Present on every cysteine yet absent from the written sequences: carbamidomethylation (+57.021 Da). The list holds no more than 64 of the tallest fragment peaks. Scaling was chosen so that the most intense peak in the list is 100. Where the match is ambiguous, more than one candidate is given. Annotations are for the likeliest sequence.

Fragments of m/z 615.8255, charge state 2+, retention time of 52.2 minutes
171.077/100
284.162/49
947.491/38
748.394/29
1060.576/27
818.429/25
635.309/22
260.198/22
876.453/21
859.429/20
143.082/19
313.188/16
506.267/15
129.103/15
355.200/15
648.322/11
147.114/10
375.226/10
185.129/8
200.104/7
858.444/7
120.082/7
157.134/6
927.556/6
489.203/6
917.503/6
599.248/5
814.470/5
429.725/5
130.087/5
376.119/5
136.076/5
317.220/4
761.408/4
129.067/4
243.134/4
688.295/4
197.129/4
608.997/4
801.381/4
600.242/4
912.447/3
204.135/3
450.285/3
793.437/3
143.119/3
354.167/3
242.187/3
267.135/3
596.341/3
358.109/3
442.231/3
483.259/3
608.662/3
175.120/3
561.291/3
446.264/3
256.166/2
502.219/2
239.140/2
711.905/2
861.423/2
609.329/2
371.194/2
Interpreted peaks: [(171.077, "b1"), (284.162, "b2"), (947.491, "y8"), (748.394, "y6"), (1060.576, "y9"), (635.309, "y5"), (260.198, "y2"), (876.453, "y7"), (859.429, "y7-NH3"), (143.082, "a1"), (313.188, "LAQ internal"), (506.267, "y4"), (129.103, "y1-H2O"), (355.200, "b3"), (147.114, "y1"), (375.226, "y3"), (185.129, "LA internal"), (200.104, "AQ internal"), (858.444, "y7-H2O"), (157.134, "LA-CO internal"), (489.203, "IEMD internal"), (429.725, "y7-H2O++"), (130.087, "y1-NH3"), (376.119, "EMD internal"), (243.134, "IE internal"), (242.187, "y2-H2O"), (267.135, "b2-NH3"), (596.341, "b5"), (358.109, "EMD-H2O internal"), (442.231, "AQIE internal"), (483.259, "b4"), (256.166, "a2"), (371.194, "QIE internal")]
Peptide call: (+42.01)-QLAQIEMDLK
Match confidence: confident
Elemental formula: C53H91N13O18S
Calculated monoisotopic mass: 1229.6326 Da
Error: +3.1 ppm
Explained intensity: 78%
Bond coverage: 9 of 9
Species: Homo sapiens
Observed mass: 1229.636 Da

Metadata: Organism: Homo sapiens. Enzyme: trypsin. Spectra were acquired by HCD fragmentation.